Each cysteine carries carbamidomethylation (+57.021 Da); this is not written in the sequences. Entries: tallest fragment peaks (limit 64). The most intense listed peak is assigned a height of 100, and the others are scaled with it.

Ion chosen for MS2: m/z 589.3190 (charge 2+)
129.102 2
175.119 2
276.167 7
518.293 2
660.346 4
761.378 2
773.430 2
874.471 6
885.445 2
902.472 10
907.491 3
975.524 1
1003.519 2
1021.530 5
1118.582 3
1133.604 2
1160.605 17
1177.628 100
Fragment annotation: y1 at 175.119, y2 at 276.167, y4 at 518.293, b5 at 660.346, y6 at 761.378, b6 at 773.430, b7-NH3 at 885.445, b7 at 902.472, a8 at 975.524, b8 at 1003.519, y8 at 1021.530, parent at 1177.628
Candidate sequences:
#1 RFINELETR [99%]
Elemental formula: C51H84N16O16; Monoisotopic mass: 1176.6251 Da; Bond coverage: 6 of 8; Precursor neutral mass: 1176.623 Da; Order not shown by the fragments: F2-I3, N4-E5

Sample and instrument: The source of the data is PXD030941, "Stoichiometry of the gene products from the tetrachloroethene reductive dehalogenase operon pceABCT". The protein sample was treated with trypsin for digestion. What were the spectra measured on? Orbitrap Exploris 480.